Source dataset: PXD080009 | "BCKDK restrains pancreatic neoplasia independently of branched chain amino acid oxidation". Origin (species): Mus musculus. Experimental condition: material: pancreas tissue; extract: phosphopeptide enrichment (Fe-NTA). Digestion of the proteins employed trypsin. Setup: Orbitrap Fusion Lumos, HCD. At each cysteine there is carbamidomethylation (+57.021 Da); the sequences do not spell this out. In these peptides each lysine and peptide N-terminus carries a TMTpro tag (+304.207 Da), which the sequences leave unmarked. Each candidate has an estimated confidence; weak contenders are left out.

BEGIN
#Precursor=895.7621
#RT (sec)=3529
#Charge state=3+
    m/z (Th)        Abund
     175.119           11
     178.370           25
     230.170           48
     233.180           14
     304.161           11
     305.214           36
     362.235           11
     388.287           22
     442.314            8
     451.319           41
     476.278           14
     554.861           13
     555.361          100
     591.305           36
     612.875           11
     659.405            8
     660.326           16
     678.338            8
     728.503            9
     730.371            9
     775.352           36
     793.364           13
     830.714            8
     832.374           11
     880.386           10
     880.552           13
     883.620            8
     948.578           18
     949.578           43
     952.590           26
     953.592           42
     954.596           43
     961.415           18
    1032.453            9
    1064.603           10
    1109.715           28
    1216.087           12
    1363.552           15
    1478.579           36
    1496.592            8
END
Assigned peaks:
451.32,y1
883.62,y2
442.31,y2 2+
1109.72,y4
555.36,y4 2+
612.88,y5 2+
362.24,b1
476.28,b2
591.31,b3
660.33,b4-H3PO4
775.35,b5-H3PO4
832.37,b6-H3PO4
961.42,b7-H3PO4
1032.45,b8-H3PO4
1363.55,b11-H3PO4
1478.58,b12-H3PO4
659.41,internal PEK
305.21,tag ion
Potential peptides: {"GNDS(+79.97)DGEAESDDPEKK": 0.80, "GNDSDGEAES(+79.97)DDPEKK": 0.20}
Too few site-determining ions to place the modification firmly.
Protein match: Vacuolar protein sorting-associated protein 4B (Vps4b, P46467)
Position in protein: 99-114
Neutral mass: 2684.264 Da